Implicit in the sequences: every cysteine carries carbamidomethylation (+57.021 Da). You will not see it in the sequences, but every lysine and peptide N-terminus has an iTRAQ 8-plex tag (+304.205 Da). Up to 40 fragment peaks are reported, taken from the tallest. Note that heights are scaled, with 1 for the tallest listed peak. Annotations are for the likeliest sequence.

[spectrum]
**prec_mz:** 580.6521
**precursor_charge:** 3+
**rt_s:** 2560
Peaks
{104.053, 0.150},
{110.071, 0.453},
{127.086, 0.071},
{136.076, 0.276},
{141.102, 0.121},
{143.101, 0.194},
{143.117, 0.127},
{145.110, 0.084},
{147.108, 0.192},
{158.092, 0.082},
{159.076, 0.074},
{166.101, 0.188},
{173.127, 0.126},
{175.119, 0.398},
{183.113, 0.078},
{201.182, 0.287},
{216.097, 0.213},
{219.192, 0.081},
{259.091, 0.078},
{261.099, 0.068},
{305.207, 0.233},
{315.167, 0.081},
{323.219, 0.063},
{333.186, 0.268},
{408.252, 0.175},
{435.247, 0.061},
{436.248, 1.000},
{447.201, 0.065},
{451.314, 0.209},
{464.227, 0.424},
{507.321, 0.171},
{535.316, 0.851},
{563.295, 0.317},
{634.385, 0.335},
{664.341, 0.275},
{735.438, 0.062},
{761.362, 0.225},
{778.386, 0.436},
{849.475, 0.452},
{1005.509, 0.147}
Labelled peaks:
175.119	y1
333.186	y3
464.227	y4
563.295	y5
664.341	y6
778.386	y7
1005.509	y10
436.248	b1
535.316	b2
634.385	b3
735.438	b4
849.475	b6
158.092	y1-NH3
447.201	y4-NH3
761.362	y7-NH3
408.252	a1
507.321	a2
159.076	int(TG)
216.097	int(NT)
315.167	int(NTV)
104.053	imm M
Plausible peptides:
  MVVTGGINTVMGTR (prob. 0.99)
Modified residues: only the fixed ones; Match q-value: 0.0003; Measured neutral mass: 1738.934 Da; Residues the ladder does not order: G12-T13

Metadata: Cleavage enzyme: trypsin. What were the spectra measured on? Q Exactive.